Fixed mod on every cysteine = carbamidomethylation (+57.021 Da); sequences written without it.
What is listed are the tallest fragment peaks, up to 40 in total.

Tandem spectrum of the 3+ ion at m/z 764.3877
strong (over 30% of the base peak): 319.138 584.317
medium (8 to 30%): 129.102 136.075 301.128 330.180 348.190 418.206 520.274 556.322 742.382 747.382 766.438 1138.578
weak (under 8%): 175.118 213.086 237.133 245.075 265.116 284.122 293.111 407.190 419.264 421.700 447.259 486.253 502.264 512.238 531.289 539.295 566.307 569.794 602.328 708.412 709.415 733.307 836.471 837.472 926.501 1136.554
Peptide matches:
1) QPLHHYTYLPDALSLEHTR [60%]
Neutral mass: 2290.141 Da
Marked peaks:
136.075	imm(Y)
175.118	y1
512.238	b8-NH3²⁺
569.794	y10²⁺
742.382	y6
926.501	y8
1136.554	b9-NH3
1138.578	y10

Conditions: The sample analysed here came from Mus musculus. Conditions of this sample: strain: C57BL/6J; material: quadriceps muscle; extract: multiplexed kinase inhibitor bead enrichment. The digest was prepared with trypsin. The fragmentation method was HCD, and the measurements were made on Q Exactive HF.